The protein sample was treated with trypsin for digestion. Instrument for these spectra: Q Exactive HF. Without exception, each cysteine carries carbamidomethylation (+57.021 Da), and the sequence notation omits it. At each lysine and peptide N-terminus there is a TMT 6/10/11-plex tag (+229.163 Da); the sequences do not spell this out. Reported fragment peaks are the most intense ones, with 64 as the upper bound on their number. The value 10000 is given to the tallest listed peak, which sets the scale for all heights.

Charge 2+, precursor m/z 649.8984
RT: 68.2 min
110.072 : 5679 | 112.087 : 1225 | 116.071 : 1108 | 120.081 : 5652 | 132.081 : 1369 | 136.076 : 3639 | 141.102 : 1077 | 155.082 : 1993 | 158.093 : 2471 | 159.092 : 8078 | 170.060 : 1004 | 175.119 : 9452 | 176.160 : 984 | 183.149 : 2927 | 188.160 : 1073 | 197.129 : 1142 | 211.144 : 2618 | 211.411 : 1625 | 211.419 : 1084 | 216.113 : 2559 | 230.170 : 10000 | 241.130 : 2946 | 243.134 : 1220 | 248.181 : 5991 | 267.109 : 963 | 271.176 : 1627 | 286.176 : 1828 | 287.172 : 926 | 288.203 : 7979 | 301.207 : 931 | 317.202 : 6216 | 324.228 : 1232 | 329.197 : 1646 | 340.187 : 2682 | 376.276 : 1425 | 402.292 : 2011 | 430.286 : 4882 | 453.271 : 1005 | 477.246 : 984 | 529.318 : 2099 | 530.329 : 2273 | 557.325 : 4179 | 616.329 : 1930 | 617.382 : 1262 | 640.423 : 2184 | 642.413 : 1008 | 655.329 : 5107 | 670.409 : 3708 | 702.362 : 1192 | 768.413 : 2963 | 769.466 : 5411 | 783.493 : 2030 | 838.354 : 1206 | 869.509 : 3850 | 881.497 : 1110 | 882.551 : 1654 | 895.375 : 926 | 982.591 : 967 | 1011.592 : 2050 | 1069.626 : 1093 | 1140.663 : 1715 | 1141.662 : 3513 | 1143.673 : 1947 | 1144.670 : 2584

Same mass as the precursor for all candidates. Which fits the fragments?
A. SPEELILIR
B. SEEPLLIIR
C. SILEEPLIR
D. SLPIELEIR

Answer: D

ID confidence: secure, 99%
Ion assignments:
112.087: R-NH3 immonium
158.093: y1-NH3
175.119: y1
230.170: whole tag
271.176: y2-NH3
288.203: y2
317.202: b1
324.228: int. LPI
340.187: int. PIE
402.292: a2
430.286: b2
453.271: int. LPIE
530.329: y4
640.423: b4
769.466: b5
869.509: y7
882.551: b6
982.591: y8
1011.592: b7